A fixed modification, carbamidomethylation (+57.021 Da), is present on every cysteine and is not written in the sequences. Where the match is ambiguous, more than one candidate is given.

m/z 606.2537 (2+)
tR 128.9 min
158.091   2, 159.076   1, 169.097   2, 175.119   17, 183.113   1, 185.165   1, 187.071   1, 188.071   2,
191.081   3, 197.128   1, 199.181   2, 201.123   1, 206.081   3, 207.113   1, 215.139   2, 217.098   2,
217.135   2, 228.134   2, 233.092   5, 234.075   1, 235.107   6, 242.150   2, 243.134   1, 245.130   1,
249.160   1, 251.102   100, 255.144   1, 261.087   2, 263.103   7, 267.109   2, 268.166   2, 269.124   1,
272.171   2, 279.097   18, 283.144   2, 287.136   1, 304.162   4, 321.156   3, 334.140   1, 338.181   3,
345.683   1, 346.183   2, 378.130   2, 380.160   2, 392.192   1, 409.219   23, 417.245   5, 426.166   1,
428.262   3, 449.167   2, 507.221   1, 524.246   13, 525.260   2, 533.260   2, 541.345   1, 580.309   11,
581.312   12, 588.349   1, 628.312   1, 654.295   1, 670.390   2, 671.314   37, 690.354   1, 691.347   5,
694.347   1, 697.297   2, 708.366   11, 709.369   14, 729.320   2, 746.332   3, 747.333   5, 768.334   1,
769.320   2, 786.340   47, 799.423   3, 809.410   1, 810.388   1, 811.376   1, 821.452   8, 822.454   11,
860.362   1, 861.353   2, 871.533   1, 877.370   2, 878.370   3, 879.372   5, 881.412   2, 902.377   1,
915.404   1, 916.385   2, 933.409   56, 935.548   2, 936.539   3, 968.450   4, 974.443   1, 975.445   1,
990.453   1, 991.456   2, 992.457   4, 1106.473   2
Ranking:
1) DYFDFDAYR [99%]
Modifications: none
Precursor error: -0.2 ppm
Matched intensity: 63%
Cleavages seen: 7 of 8
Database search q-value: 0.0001
Neutral mass: 1210.493 Da
Annotated peaks: y1-NH3 at 158.09, internal DA-CO at 159.08, y1 at 175.12, internal DA at 187.07, internal AY-CO at 207.11, internal AY at 235.11, a2 at 251.10, b2-H2O at 261.09, internal FD at 263.10, b2 at 279.10, y2-NH3 at 321.16, internal FDA at 334.14, y2 at 338.18, internal DFD at 378.13, y3-NH3 at 392.19, y3 at 409.22, b3 at 426.17, internal DFDA at 449.17, y4-NH3 at 507.22, y4 at 524.25, y5 at 671.31, y6-H2O at 768.33, y6-NH3 at 769.32, y6 at 786.34, y7-H2O at 915.40, y7-NH3 at 916.39, y7 at 933.41

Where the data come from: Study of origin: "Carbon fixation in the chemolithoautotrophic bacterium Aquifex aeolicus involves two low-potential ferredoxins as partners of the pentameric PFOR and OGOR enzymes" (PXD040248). Sample from Aquifex aeolicus. Experimental condition: strain: VF5; material: cells; medium: SME mineral medium with thiosulfate under H2/CO2; time: late exponential phase; extract: total protein extract (5% SDS), S-Trap digestion. For digestion, trypsin was used. The peptide ions were fragmented by HCD; the mass spectrometer was Q Exactive.